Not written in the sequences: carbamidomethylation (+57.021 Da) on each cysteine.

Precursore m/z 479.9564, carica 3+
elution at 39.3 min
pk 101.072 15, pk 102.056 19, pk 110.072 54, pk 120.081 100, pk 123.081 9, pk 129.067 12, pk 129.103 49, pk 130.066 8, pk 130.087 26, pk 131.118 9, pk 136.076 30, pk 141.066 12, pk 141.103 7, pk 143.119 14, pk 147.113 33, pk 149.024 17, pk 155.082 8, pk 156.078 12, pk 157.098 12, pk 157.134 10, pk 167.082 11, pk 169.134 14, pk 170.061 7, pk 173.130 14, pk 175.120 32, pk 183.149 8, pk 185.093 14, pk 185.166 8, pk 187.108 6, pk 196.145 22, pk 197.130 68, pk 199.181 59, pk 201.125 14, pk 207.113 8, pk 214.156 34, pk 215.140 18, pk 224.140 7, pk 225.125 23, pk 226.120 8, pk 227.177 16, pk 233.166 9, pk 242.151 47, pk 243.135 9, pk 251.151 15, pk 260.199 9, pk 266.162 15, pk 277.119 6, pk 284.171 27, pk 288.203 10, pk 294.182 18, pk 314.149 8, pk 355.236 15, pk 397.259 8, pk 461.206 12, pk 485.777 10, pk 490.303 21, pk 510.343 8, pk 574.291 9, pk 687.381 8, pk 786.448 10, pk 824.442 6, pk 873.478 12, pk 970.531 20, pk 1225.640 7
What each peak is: y1 +K at 147.113; y2 +H at 284.171; y3 +L at 397.259; y4 +L at 510.343; y6 +FE at 786.448; y7 +S at 873.478; y8 +P at 970.531; y8++ at 485.777; b2 +IL at 227.177; b3 +Q at 355.236; y1-H2O at 129.103; y1-NH3 at 130.087; y2-H2O at 266.162; a2 at 199.181; int. PSFE at 461.206; int. PSFEL at 574.291; immonium Q at 101.072; immonium E at 102.056; immonium H at 110.072; immonium F at 120.081
Sequence: ILQLPSFELLHK (prob. 99%)
Modified residues: none | Elemental formula: C69H112N16O17 | Backbone bonds with an ion: 9 of 11 | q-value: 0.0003 | Protein: DNA damage-binding protein 1 (DDB1, A0A286XPJ3) | Residues: 568-579 | Organism: Cavia porcellus | Order not fixed by the main ion series: F7-E8

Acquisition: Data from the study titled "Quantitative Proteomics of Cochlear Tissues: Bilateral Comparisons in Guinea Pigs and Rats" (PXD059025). Species listed for the study: Rattus norvegicus and Cavia porcellus. Conditions of this sample: run type: fraction series; material: cochlea (whole tissue); health: healthy; extract: SDS-PAGE in-gel trypsin digest; fraction: gel slice 2. The proteins were cleaved with trypsin. Setup: Q Exactive, HCD.